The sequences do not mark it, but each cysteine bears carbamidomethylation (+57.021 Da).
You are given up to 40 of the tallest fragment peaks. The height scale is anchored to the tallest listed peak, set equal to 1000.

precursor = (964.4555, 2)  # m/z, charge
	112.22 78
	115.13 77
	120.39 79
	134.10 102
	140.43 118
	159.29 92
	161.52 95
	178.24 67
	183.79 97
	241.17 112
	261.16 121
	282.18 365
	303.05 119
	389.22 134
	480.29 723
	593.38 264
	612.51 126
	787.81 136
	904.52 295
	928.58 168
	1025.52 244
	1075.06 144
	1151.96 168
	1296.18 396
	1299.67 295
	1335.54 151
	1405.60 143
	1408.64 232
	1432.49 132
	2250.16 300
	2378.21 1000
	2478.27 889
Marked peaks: 480.29: y4; 593.38: y5; 904.52: y8; 1408.64: y12; 261.16: b2; 389.22: b3; 1335.54: b11
Shortlist:
1. FLQMCNDDPDVLPDLK(+8): highly likely, 90%
Mods: a heavy SILAC label on K16; Formula: C77[13C]6H130N18[15N]2O28S2; Precursor error: +0.9 ppm; Share of listed intensity explained: 26%; Bond coverage: 6 of 15; Organism: Homo sapiens; Precursor neutral mass: 1926.896 Da; Residues whose order the peaks leave open: F1-L2, C5-D8, P9-V11, P13-K16

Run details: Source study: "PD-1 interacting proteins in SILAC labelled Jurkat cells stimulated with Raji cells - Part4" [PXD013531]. Source species: Homo sapiens. Proteins were subjected to digestion with trypsin. Mass spectrometer: Orbitrap Fusion Lumos. Fragment m/z values are singly charged equivalents where a charge could be assigned, and as recorded otherwise.